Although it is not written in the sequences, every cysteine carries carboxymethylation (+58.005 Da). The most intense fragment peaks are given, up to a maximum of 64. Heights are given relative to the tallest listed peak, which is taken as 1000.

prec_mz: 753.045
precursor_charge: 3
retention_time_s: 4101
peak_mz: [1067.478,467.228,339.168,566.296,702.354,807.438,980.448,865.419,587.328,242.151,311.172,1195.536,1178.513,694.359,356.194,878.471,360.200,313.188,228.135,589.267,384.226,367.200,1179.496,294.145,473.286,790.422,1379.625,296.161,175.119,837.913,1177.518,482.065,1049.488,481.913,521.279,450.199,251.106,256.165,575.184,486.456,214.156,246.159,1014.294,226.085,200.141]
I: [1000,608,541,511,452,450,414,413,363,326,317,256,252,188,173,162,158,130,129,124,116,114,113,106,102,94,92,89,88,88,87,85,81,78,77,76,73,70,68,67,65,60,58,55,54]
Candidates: {"[Gln->pyro-Glu]-QNLQVQLAAIQSDYDNLNAR": "99%"}
PTMs: cyclisation to pyroglutamate on the N-terminus
Theoretical neutral mass: 2256.1135 Da
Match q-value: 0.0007
From protein: Paramyosin (MEDL_24660, A0A8S3RM96)
Position in protein: 253-272
Residues whose order the peaks leave open: Q1-N2, A9-I10
Annotated peaks:
175.119,y1
200.141,internal NL-CO
214.156,internal LQ-CO
226.085,b2
228.135,internal NL
242.151,internal LQ
246.159,y2
256.165,internal LAA
311.172,a3
313.188,internal QLA
339.168,b3
356.194,internal NLQ
360.200,y3
384.226,internal QLAA
450.199,b4-NH3
467.228,b4
473.286,y4
566.296,b5
587.328,y5
589.267,y10-H2O²⁺
694.359,b6
702.354,y6
790.422,b7-NH3
807.438,b7
837.913,y15-NH3²⁺
865.419,y7
878.471,b8
980.448,y8
1067.478,y9
1177.518,y10-H2O
1178.513,y10-NH3
1195.536,y10

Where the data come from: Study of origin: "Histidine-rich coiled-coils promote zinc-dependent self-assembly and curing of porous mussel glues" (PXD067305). organism=Mytilus edulis. Proteolytic enzyme: trypsin. Note that the instrument was Orbitrap Fusion.